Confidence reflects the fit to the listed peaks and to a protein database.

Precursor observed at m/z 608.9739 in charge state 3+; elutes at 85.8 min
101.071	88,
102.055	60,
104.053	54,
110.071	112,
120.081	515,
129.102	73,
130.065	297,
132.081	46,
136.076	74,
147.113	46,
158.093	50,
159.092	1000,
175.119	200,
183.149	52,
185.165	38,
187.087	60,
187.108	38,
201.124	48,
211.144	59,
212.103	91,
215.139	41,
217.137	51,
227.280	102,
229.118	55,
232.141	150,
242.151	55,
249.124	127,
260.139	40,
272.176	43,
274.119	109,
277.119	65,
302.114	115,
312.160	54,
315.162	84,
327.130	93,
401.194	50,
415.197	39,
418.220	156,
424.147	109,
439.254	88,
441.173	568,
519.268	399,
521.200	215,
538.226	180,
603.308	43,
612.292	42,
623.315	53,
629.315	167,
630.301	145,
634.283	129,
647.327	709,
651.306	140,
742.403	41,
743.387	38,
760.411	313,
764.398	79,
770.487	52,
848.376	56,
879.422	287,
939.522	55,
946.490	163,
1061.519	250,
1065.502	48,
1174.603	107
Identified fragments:
175.119: y1
232.141: y2
418.220: y3
519.268: y4
260.139: y4^2
647.327: y5
760.411: y6
946.490: y7
1061.519: y8
1174.603: y9
212.103: b2
327.130: b3
441.173: b4
538.226: b5
651.306: b6
764.398: b7
879.422: b8
1065.502: b9
158.093: y1-17
401.194: y3-17
629.315: y5-18
630.301: y5-17
315.162: y5-18^2
742.403: y6-18
743.387: y6-17
424.147: b4-17
521.200: b5-17
634.283: b6-17
623.315: a6
183.149: internal PL-28
201.124: internal ID-28
211.144: internal PL
229.118: internal ID
242.151: internal LQ
274.119: internal DW-28
302.114: internal DW
415.197: internal IDW
439.254: internal PLID
101.071: Imm-Q
159.092: Imm-W
Peptide call: PNDNPLIDWLQTWGR - 0.65; alternatively PNDNPLLDWLQTWGR - 0.35
I/L variants: identical fragment masses.
Observed mass: 1823.900 Da

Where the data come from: Digest: trypsin. Precursor fragmentation: HCD.